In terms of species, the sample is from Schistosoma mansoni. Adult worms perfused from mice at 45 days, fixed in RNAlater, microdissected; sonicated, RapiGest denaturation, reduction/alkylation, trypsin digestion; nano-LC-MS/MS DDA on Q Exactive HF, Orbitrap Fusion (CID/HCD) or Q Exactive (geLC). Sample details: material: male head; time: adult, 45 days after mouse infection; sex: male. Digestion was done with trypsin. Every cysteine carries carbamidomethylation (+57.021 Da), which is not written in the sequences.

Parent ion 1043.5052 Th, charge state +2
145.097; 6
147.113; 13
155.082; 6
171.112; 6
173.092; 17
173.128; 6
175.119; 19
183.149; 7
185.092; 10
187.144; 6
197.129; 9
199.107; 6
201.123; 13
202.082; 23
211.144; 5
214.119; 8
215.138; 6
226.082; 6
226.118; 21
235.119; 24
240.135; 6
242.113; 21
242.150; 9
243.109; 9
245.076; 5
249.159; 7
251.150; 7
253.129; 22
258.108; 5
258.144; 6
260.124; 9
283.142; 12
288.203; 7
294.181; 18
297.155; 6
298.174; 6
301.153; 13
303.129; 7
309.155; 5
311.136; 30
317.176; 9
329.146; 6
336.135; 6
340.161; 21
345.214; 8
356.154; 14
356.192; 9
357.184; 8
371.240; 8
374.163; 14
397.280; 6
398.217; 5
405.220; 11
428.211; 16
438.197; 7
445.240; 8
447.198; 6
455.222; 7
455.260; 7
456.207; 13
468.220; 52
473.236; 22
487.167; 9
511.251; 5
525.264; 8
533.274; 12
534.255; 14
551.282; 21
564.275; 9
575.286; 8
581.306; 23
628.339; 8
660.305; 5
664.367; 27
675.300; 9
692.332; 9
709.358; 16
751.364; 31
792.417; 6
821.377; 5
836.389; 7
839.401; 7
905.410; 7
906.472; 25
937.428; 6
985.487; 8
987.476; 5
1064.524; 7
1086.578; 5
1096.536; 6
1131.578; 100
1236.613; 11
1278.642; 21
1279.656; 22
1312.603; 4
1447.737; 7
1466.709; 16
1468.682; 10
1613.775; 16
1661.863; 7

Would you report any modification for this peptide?
No, nothing to report.

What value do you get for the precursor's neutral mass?
Take the m/z, subtract 1.00728, multiply what remains by 2, and you get 2084.996 Da.

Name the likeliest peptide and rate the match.
1. ATSNVFGMFPQNQIQEFK (high)

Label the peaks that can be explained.
145.097	a_2
147.113	y_1
155.082	b_2-H2O
173.092	b_2
242.113	b_3-H2O
260.124	b_3
283.142	SNV-H2O internal
294.181	y_2
301.153	SNV internal
303.129	TSN internal
336.135	FGM internal
340.161	PQN internal
356.154	b_4-H2O
356.192	NQI internal
374.163	b_4
445.240	a_5
455.222	b_5-H2O
456.207	b_5-NH3
468.220	PQNQ internal
473.236	b_5
533.274	y_4-H2O
534.255	y_4-NH3
551.282	y_4
581.306	PQNQI internal
660.305	b_7-NH3
664.367	y_5
709.358	PQNQIQ internal
792.417	y_6
906.472	y_7
937.428	b_9-H2O
1131.578	y_9
1278.642	y_10
1279.656	y_10 isotope
1466.709	y_12
1613.775	y_13